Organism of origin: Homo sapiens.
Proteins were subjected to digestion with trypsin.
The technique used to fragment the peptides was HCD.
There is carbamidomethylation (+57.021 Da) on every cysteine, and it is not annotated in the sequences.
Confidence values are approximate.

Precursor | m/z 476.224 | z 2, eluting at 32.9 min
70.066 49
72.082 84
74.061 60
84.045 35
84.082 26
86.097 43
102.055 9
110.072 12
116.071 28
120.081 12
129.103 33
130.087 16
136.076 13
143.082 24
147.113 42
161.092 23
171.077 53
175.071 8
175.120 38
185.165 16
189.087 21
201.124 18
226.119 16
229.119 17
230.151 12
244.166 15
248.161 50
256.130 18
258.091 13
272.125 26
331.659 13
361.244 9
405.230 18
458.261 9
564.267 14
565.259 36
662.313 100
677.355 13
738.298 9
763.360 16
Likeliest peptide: STTPCMVR
Match confidence: very strong
Molecular formula: C37H66N12O13S2; Theoretical neutral mass: 950.4314 Da; Intensity explained: 52%; Source protein: Zinc fingers and homeoboxes protein 2 (ZHX2, Q9Y6X8); Protein's organism: Homo sapiens; Residues whose order the peaks leave open: S1-T2, M6-V7
Assigned peaks:
70.066 49 P immonium
72.082 84 V immonium
74.061 60 T immonium
84.045 35 ?
84.082 26 ?
86.097 43 ?
102.055 9 ?
110.072 12 ?
116.071 28 ?
120.081 12 ?
129.103 33 ?
130.087 16 ?
136.076 13 ?
143.082 24 ?
147.113 42 ?
161.092 23 a2
171.077 53 b2-H2O
175.071 8 ?
175.120 38 y1
185.165 16 ?
189.087 21 b2
201.124 18 ?
226.119 16 ?
229.119 17 ?
230.151 12 ?
244.166 15 ?
248.161 50 ?
256.130 18 ?
258.091 13 internal-PC
272.125 26 b3-H2O
331.659 13 y5++
361.244 9 ?
405.230 18 y3
458.261 9 ?
564.267 14 ?
565.259 36 y4
662.313 100 y5
677.355 13 ?
738.298 9 ?
763.360 16 y6